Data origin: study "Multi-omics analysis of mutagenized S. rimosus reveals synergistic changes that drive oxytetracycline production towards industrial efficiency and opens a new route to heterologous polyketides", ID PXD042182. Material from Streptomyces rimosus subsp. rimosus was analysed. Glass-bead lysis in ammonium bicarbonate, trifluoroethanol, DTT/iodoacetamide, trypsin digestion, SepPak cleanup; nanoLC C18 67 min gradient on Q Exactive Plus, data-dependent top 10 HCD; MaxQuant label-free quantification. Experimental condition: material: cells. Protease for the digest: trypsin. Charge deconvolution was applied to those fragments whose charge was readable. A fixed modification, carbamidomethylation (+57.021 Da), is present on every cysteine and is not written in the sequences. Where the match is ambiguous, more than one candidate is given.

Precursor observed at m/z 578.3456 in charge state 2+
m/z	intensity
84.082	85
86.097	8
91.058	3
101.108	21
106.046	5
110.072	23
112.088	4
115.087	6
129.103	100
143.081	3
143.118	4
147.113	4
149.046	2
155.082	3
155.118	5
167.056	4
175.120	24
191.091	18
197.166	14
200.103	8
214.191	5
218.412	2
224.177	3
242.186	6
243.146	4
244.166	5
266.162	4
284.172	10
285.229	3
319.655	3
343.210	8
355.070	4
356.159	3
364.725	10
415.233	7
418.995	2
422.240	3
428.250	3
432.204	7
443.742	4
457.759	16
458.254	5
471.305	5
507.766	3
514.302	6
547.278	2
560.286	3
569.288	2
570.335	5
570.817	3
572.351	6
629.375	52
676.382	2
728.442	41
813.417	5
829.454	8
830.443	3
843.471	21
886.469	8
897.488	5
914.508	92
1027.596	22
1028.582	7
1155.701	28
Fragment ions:
mz,ion
175.120,y1
343.210,y3
471.305,y4
572.351,y5
629.375,y6
728.442,y7
364.725,y7++
843.471,y8
422.240,y8++
914.508,y9
457.759,y9++
1027.596,y10
514.302,y10++
242.186,b2
428.250,b4
897.488,y9-NH3
224.177,b2-H2O
101.108,a1
214.191,a2
285.229,a3
84.082,immonium K-NH3
86.097,immonium L/I
112.088,immonium R-NH3
Candidates, best first:
  KIADVGTKPAR: 99%
PTMs: none
Molecular formula: C50H90N16O15
Calculated monoisotopic mass: 1154.6772 Da
Cleavages seen: 9 of 10
Organism: Streptomyces rimosus
Residues whose order the peaks leave open: P9-A10